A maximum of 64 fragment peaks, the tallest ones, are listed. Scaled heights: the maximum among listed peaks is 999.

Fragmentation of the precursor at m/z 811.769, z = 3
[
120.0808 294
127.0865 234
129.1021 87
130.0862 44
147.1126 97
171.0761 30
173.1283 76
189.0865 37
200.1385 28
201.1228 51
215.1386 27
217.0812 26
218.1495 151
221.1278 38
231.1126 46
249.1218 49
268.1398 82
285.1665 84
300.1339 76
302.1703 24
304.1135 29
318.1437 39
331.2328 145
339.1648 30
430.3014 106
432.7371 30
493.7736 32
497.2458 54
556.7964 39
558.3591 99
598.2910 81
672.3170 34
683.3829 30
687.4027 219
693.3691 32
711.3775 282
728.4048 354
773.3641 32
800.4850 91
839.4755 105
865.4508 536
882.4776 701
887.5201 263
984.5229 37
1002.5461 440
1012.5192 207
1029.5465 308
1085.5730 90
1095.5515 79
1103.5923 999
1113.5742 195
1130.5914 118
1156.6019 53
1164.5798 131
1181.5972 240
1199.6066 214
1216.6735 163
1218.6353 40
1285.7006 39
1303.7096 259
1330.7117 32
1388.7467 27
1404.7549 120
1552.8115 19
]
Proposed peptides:
1) QRPDTLK[Carbamyl]FTSITDSLEQVLAK (90%)
Calculated mass: 2432.2911 Da
Intensity explained: 81%
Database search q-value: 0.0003
Protein: Nebulin (Neb, A0A571BF58)
Protein positions: 3659-3679
Order not fixed by the main ion series: Q1-R2, P3-D4
Fragment annotation:
120.0808 immonium F
129.1021 y1-H2O
130.0862 y1-NH3
147.1126 y1
171.0761 TS-H2O internal
189.0865 TS internal
200.1385 y2-H2O
201.1228 y2-NH3
215.1386 TL internal
217.0812 DT internal
218.1495 y2
221.1278 FT-CO internal
231.1126 FT-H2O internal
249.1218 FT internal
268.1398 b2-NH3
285.1665 b2
302.1703 TSI internal
304.1135 TDS internal
331.2328 y3
430.3014 y4
432.7371 b7-H2O^2
497.2458 b4
556.7964 b9-H2O^2
558.3591 y5
598.2910 b5
683.3829 a6
687.4027 y6
693.3691 b6-H2O
711.3775 b6
800.4850 y7
865.4508 b7-NH3
882.4776 b7
887.5201 y8
1002.5461 y9
1012.5192 b8-NH3
1029.5465 b8
1085.5730 y10-H2O
1103.5923 y10
1113.5742 b9-NH3
1130.5914 b9
1199.6066 b10-H2O
1216.6735 y11
1285.7006 y12-H2O
1303.7096 y12
1330.7117 b11
1404.7549 y13

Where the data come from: Species of origin: Mus musculus. Muscle protein reduced (DTT), alkylated (IAA), trypsin-digested; acetyl-lysine peptides enriched with PTMScan immunoaffinity beads, C18 cleanup; one-hour gradient on Q Exactive HF, technical duplicates. The sample: genotype: PABPN1 knockdown (shRNA); extract: acetyl-lysine peptide enrichment. Proteins were subjected to digestion with trypsin.